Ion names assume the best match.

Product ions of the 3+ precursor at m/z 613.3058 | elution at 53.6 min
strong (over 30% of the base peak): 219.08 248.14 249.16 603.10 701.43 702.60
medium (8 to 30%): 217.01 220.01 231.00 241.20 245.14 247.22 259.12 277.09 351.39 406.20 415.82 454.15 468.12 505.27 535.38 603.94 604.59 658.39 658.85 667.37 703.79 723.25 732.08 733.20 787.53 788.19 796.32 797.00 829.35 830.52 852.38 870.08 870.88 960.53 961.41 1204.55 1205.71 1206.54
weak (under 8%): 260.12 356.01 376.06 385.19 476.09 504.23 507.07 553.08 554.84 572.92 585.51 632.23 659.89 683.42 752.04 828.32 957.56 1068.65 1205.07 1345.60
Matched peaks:
219.08 a2
247.22 b2
248.14 y2
351.39 y7 2+
376.06 b3
505.27 b4 or b8 2+
603.10 y11 2+
658.39 y12-H2O 2+
667.37 y12 2+
683.42 y7-H2O
701.43 y7
702.60 y7 iso1
732.08 y13 2+
796.32 y14 2+ or b14 2+
829.35 y8
870.08 y15 2+
960.53 y9
961.41 y9 iso1
1204.55 y11
Candidate: VFEEEPFMKPGLADTK, 0.99
PTMs: none; Theoretical neutral mass: 1836.8968 Da; Intensity explained: 52%; Cleavages seen: 9 of 15; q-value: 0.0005; Measured neutral mass: 1836.896 Da; Cleavage: one end was not made by the enzyme

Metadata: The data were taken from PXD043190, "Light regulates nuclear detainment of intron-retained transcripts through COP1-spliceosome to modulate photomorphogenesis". Biological source: Arabidopsis thaliana. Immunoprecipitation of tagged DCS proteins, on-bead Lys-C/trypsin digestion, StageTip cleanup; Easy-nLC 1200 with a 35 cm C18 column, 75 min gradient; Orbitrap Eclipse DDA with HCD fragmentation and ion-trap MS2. Sample conditions: genotype: DCS5 overexpression (YFP tag); treatment: immunoprecipitation bait DCS5 (YFP tag). Protein digestion was performed with trypsin. Fragmentation by HCD. MS2 resolution: low (0.5 m/z tolerance).